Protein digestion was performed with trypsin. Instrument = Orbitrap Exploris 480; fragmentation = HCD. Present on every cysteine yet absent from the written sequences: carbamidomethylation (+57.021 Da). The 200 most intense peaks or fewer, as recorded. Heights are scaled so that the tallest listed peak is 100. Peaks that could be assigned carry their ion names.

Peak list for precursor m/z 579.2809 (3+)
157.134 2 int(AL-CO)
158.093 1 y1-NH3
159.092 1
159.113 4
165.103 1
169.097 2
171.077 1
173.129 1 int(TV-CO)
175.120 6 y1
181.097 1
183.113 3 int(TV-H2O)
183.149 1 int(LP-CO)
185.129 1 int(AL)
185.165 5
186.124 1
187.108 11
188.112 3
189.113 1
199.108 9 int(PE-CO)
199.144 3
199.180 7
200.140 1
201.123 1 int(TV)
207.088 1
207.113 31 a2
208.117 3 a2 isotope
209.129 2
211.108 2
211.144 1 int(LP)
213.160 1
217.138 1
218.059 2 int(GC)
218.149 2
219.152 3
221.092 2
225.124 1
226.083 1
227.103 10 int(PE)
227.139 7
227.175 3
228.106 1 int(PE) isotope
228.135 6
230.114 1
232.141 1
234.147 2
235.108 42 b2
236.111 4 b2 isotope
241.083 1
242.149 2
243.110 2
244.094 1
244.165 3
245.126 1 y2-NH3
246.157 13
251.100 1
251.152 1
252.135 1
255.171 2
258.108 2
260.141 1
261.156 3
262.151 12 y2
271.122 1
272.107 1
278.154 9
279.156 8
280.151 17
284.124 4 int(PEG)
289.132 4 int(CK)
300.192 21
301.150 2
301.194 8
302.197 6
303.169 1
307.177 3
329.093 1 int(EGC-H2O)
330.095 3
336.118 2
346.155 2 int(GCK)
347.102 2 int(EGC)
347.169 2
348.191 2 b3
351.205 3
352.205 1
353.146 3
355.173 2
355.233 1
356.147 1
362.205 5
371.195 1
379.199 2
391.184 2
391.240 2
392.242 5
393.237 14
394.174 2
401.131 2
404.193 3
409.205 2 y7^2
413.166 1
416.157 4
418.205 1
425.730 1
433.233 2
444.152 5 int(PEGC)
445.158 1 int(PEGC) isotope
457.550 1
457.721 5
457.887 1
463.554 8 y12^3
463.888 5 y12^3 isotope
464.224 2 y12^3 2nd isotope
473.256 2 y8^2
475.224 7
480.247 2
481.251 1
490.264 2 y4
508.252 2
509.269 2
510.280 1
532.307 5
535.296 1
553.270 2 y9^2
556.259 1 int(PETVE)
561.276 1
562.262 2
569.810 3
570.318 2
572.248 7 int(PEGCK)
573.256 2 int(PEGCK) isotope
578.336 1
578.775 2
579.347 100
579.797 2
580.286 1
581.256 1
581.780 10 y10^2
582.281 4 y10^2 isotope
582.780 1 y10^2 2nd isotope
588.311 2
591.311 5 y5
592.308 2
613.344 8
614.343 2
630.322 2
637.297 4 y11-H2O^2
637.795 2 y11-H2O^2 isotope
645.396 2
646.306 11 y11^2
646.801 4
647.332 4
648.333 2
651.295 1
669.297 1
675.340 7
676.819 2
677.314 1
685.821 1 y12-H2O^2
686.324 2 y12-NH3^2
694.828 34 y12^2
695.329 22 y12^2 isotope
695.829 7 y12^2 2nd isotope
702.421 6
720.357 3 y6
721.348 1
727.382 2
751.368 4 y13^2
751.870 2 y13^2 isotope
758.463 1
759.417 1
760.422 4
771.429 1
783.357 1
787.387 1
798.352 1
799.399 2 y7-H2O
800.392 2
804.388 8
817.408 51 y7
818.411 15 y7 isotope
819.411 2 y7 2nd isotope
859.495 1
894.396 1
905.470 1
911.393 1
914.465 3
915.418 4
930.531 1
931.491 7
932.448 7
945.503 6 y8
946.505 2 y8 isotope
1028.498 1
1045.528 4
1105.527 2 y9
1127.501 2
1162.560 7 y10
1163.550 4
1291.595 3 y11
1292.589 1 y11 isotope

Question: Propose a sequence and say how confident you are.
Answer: YALPEGCKPETVESR
Confidence: 0.99